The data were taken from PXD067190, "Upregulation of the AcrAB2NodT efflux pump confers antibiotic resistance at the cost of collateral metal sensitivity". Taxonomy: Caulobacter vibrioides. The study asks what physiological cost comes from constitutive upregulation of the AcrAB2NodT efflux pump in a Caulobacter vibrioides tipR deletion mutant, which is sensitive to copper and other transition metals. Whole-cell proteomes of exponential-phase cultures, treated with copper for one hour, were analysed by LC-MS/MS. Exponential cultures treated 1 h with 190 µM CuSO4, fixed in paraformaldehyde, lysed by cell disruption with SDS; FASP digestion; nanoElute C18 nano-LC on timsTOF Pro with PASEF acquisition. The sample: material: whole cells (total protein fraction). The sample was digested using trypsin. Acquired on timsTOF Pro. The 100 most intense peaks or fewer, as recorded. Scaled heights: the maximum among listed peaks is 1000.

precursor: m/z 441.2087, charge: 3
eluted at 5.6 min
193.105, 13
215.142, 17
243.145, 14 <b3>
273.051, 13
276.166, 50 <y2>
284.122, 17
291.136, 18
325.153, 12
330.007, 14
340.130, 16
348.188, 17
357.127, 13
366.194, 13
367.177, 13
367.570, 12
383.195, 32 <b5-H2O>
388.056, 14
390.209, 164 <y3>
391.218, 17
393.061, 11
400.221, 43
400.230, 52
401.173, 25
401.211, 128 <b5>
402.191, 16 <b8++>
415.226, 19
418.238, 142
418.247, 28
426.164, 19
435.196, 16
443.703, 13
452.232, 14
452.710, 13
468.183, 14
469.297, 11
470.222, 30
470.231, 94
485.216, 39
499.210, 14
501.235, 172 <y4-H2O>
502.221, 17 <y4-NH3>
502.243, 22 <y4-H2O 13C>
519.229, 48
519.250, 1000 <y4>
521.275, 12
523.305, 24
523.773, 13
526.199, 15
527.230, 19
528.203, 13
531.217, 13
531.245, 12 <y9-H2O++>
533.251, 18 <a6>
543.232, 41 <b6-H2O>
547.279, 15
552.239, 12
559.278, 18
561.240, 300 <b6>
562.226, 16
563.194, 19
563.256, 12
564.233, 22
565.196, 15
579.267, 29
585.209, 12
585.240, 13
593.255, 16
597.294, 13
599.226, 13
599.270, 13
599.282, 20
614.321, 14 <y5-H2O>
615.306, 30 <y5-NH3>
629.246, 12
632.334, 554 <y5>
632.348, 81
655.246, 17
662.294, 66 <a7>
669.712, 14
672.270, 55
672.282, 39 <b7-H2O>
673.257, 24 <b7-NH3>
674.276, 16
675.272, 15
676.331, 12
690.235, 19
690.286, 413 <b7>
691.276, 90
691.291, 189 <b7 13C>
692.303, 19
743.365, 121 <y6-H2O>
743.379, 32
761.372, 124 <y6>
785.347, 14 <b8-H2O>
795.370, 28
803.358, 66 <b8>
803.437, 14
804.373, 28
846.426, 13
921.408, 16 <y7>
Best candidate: KGGASC[+57.0215]EIENTR
Confidence: firm
Other candidates: none
Modifications: carbamidomethylation on C6; Formula: C51H88N18O21S; Monoisotopic mass: 1320.6092 Da; Backbone bonds with an ion: 7 of 11; Neutral mass: 1320.604 Da